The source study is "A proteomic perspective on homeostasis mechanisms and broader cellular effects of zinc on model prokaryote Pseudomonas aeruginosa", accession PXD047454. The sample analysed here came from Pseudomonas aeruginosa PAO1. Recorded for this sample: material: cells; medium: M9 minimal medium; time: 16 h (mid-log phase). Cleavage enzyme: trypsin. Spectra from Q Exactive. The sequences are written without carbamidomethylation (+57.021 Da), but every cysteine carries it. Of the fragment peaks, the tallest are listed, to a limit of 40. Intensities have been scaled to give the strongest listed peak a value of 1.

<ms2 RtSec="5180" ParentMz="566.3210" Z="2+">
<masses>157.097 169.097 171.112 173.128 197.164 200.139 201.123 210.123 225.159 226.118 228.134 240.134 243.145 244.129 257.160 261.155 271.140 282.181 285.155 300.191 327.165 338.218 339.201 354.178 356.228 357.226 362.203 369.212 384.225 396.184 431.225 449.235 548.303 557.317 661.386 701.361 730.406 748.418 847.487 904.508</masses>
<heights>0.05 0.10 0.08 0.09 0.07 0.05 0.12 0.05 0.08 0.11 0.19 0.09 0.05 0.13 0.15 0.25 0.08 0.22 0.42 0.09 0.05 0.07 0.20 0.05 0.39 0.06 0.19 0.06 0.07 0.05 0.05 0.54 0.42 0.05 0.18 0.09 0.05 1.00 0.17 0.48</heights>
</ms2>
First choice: GGLGVSIVSTNK (confidence 0.99)
Elemental formula: C48H86N14O17; Error: -1.8 ppm; Share of listed intensity explained: 83%; From protein: Small ribosomal subunit protein uS8 (rpsH, Q9HWE9); Residues: 97-108; Precursor neutral mass: 1130.627 Da; Residues the ladder does not order: G1-L3, N11-K12
Matched peaks: 261.16 y2 | 362.20 y3 | 449.24 y4 | 548.30 y5 | 661.39 y6 | 748.42 y7 | 847.49 y8 | 904.51 y9 | 228.13 b3 | 285.16 b4 | 384.23 b5 | 243.15 y2-H2O | 244.13 y2-NH3 | 431.23 y4-H2O | 730.41 y7-H2O | 210.12 b3-H2O | 200.14 a3 | 257.16 a4 | 356.23 a5 | 557.32 parent-H2O++ | 157.10 int. GV | 171.11 int. GL | 173.13 int. SI-CO | 201.12 int. SI | 282.18 int. VSI-H2O | 300.19 int. VSI